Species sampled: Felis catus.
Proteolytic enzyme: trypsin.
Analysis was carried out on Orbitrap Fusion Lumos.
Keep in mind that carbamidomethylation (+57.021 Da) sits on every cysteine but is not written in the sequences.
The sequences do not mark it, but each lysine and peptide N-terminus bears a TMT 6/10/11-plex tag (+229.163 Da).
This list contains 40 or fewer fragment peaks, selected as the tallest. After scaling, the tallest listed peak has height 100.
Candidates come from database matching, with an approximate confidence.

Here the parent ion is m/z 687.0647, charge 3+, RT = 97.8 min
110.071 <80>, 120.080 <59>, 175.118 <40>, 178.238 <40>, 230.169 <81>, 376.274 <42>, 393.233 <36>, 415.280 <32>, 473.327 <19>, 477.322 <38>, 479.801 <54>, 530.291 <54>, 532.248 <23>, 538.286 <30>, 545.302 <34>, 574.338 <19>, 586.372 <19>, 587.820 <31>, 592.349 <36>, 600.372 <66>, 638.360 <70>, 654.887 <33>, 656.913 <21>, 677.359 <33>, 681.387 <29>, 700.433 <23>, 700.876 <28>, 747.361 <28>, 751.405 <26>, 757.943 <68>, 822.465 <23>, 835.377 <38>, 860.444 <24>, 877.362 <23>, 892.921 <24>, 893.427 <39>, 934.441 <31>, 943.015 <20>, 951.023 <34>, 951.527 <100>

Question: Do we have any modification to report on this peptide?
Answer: No modifications to list.

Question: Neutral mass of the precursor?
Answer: The value is 2058.172 Da, the product of (m/z − 1.00728) and 3.

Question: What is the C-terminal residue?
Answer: Residue: arginine (R).

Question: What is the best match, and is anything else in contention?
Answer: LKEELQLSDEQLR
Probability correct: 0.99

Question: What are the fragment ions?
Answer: y1 (175.118), cleaved tag (230.169), b3++ (415.280), b4++ (479.801), y4 (545.302), b6++ (600.372), b7++ (656.913), parent-NH3+++ (681.387), b8++ (700.433), y6 (747.361), b9++ (757.943), b10++ (822.465), y7 (860.444)

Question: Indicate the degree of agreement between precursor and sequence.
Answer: The calculated m/z equals 687.0648; accordingly, the error equals -0.2 ppm.